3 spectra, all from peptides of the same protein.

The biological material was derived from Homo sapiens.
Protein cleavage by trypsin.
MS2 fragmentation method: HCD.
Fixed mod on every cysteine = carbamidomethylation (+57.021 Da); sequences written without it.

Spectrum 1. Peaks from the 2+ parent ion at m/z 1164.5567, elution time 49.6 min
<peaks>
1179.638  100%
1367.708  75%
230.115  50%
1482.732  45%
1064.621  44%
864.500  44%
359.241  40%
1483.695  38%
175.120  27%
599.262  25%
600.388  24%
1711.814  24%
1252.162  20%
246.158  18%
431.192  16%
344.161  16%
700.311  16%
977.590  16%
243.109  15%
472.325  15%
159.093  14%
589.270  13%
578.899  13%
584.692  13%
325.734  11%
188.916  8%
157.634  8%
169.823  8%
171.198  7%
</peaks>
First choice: TQNSWTQDGMN[Deamidated]SLTYQLLAR
Match confidence: 99%
Assigned peaks: {"y10": 1179.638, "y12": 1367.708, "b2": 230.115, "y13": 1482.732, "y9": 1064.621, "y7": 864.500, "y3": 359.241, "y1": 175.120, "b5-H2O": 599.262, "y5": 600.388, "y15": 1711.814, "y2": 246.158, "b4": 431.192, "b3": 344.161, "b6-H2O": 700.311, "y8": 977.590, "internal QN": 243.109, "y4": 472.325, "immonium W": 159.093}

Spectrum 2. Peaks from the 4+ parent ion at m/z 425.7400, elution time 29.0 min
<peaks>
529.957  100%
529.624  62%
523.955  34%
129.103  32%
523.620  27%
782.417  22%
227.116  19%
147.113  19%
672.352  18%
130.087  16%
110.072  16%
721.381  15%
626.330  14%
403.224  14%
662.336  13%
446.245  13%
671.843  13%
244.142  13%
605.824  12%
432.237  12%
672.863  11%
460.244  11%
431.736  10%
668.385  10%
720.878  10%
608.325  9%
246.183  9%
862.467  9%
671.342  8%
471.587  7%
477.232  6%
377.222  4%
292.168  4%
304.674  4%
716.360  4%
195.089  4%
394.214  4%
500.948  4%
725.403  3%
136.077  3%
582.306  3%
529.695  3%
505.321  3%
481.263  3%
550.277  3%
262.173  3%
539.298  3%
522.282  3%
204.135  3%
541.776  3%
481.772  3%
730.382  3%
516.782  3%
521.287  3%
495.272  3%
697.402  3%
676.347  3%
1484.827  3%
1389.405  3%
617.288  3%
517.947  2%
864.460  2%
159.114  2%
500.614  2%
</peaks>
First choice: ISRPPTSVGHYKMVK
Match confidence: 99%
Assigned peaks: {"y14+++ M+1": 529.957, "y14+++": 529.624, "y1-H2O": 129.103, "y1": 147.113, "y1-NH3": 130.087, "immonium H": 110.072, "y6++": 403.224, "y7++": 431.736, "y5": 668.385, "y2": 246.183, "y7": 862.467, "y3": 377.222, "y13+++ M+1": 500.948, "immonium Y": 136.077, "y4": 505.321, "y8++": 481.263, "internal YKMV": 522.282, "b10++": 516.782, "y13+++": 500.614}

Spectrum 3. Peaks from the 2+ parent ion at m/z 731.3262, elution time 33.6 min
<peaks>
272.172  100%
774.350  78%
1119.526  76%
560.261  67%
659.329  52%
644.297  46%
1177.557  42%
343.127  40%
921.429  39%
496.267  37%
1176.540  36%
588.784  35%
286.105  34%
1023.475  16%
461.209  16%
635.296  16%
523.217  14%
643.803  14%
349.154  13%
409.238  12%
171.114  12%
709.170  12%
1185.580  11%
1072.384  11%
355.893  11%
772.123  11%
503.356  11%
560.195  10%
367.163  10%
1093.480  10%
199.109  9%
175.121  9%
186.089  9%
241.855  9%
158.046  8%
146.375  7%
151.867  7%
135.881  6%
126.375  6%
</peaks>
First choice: [Acetyl]-DQGPTFDYSHPR
Match confidence: 99%
Assigned peaks: {"y2": 272.172, "y6": 774.350, "y9": 1119.526, "y9++": 560.261, "y5": 659.329, "y11-NH3++": 644.297, "b3": 343.127, "y7": 921.429, "y4": 496.267, "y10": 1176.540, "y10++": 588.784, "b2": 286.105, "y7++": 461.209, "b5-H2O": 523.217, "y11-H2O++": 643.803, "y3": 409.238, "internal PT-CO": 171.114, "internal PT": 199.109, "y1": 175.121, "internal QG": 186.089, "b1": 158.046}

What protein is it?
Beta-1,4-galactosyltransferase 3 (B4GALT3, O60512).

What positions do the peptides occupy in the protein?
DQGPTFDYSHPR (41-52), ISRPPTSVGHYKMVK (276-290), TQNSWTQDGMNSLTYQLLAR (310-329).

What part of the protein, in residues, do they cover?
Coverage = 47/393 residues = 12%.